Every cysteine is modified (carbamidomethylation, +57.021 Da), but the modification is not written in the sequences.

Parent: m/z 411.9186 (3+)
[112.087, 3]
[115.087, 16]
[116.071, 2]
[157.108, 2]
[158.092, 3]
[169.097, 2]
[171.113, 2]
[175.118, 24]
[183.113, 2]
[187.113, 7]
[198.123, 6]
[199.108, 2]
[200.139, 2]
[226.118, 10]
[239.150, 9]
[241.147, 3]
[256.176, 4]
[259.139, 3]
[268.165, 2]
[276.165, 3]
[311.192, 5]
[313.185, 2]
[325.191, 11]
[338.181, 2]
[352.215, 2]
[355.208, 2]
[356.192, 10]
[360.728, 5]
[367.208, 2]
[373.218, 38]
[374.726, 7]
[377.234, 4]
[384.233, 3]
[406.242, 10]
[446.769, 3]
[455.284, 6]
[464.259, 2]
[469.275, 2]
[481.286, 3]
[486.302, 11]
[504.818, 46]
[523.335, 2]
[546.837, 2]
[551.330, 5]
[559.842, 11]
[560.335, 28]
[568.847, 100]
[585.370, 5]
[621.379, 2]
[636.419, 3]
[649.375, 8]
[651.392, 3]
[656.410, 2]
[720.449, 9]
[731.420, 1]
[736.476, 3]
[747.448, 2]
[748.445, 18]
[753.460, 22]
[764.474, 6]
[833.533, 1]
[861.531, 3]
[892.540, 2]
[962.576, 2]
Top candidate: PQVRPAVLPTR (secure)
Modifications: none; Theoretical neutral mass: 1232.7353 Da; Source protein: Kallikrein-15 (KLK15, Q9H2R5); Protein positions: 120-130; Species: Homo sapiens; Precursor neutral mass: 1232.734 Da
Matched peaks: 112.087 = imm R-NH3, 157.108 = y1-H2O, 158.092 = y1-NH3, 169.097 = internal-PA, 171.113 = internal-AV, 175.118 = y1, 187.113 = y3^2+, 198.123 = a2, 199.108 = internal-PT, 226.118 = b2, 241.147 = b4^2+, 256.176 = internal-VR, 259.139 = y2-NH3, 268.165 = internal-PAV, 276.165 = y2, 355.208 = y3-H2O, 356.192 = y3-NH3, 373.218 = y3, 374.726 = b7^2+, 377.234 = y7^2+, 384.233 = internal-QVR, 406.242 = precursor-NH3^3+, 446.769 = y8-NH3^2+, 455.284 = y8^2+, 464.259 = b4-NH3, 469.275 = y4-NH3, 481.286 = b4, 486.302 = y4, 504.818 = y9^2+, 559.842 = y10-H2O^2+, 568.847 = y10^2+, 585.370 = y5, 621.379 = a6, 649.375 = b6, 656.410 = y6, 720.449 = a7, 731.420 = b7-NH3, 748.445 = b7, 753.460 = y7, 833.533 = a8, 861.531 = b8, 892.540 = y8-NH3

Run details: Organism of origin: Homo sapiens. Peptides were fragmented with HCD.